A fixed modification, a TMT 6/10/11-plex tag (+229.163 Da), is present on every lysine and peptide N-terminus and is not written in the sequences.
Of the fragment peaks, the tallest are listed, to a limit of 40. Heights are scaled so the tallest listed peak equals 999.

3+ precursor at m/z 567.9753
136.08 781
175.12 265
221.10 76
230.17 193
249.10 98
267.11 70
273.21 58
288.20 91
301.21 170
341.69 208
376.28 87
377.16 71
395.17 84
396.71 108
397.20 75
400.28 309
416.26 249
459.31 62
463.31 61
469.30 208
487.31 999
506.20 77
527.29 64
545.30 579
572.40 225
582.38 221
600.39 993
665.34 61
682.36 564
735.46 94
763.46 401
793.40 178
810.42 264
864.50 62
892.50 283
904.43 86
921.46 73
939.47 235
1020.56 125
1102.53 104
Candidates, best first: {"AVSLYEQHEQIR": "99%"}
Molecular formula: C72[13C]4H121N20[15N]O23 | Precursor error: -0.5 ppm | Intensity explained: 96% | Bonds covered: 11 of 11 | Precursor neutral mass: 1700.904 Da | Order taken from the database: none
Fragment ions:
mz,ion
136.08,imm(Y)
175.12,y1
230.17,cleaved tag
249.10,internal HE-H2O
267.11,internal HE
273.21,a1
288.20,y2
301.21,b1
341.69,y5^2
377.16,internal EQH-H2O
395.17,internal EQH
396.71,y6-H2O^2
397.20,y6-NH3^2
400.28,b2
416.26,y3
459.31,a3
469.30,b3-H2O
487.31,b3
527.29,y4-H2O
545.30,y4
572.40,a4
582.38,b4-H2O
600.39,b4
665.34,y5-NH3
682.36,y5
735.46,a5
763.46,b5
793.40,y6-NH3
810.42,y6
864.50,a6
892.50,b6
921.46,y7-H2O
939.47,y7
1020.56,b7
1102.53,y8

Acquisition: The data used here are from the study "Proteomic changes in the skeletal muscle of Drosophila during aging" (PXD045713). The origin of the sample is Drosophila melanogaster. Experimental condition: run type: fraction series; strain: w1118; material: thorax (skeletal muscle), male; mixed conditions: age 1 week and 8 weeks; fraction: 15. Protease: trypsin. Note that the data were acquired on Orbitrap Fusion with HCD fragmentation.